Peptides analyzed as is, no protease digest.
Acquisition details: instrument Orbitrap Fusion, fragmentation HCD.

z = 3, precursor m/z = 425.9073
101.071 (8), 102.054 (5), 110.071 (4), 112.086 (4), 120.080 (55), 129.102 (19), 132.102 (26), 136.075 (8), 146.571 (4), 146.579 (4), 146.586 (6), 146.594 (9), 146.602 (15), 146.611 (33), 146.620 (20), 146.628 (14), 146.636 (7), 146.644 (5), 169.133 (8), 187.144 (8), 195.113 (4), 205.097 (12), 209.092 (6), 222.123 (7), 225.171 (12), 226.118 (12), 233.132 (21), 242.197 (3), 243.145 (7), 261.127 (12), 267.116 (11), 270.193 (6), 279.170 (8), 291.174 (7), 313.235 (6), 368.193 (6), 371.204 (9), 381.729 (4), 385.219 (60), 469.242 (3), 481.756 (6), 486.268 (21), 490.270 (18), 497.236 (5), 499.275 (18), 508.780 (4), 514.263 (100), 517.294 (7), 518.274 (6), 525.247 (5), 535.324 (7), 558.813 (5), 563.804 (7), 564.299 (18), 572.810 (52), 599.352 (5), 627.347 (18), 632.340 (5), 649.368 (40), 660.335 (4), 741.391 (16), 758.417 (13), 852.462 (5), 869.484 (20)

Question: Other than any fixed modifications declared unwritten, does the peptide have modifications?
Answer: No modification to report.

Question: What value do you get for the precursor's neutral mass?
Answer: Applying (m/z − 1.00728) × 3 yields 1274.700 Da.

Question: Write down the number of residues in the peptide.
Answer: Residues: 10.

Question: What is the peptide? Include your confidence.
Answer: RLDEINKQFL
How sure: 99%
Alternative assignments: nothing close

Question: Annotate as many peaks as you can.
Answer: 101.071 is immonium Q, 102.054 is immonium E, 112.086 is immonium R-NH3, 120.080 is immonium F, 132.102 is y1, 242.197 is a2, 243.145 is int NK, 270.193 is b2, 279.170 is y2, 368.193 is b3-NH3, 371.204 is int NKQ, 381.729 is y6++, 385.219 is b3, 486.268 is a4, 490.270 is b8-H2O++, 497.236 is b4-NH3, 499.275 is b8++, 514.263 is b4, 518.274 is int NKQF, 535.324 is y4, 563.804 is b9-H2O++, 564.299 is b9-NH3++, 572.810 is b9++, 599.352 is a5, 627.347 is b5, 632.340 is y5-NH3, 649.368 is y5, 741.391 is b6, 852.462 is b7-NH3, 869.484 is b7

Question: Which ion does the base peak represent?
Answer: m/z 514.263 is identified as b4, representing the first 4 residues (RLDE), charge 1+.

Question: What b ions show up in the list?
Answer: b2, b3, b4, b5, b6, b7, b8 and b9.

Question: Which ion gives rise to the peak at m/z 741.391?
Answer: The peak at m/z 741.391 belongs to b6, i.e. the first 6 residues (RLDEIN), charge 1+.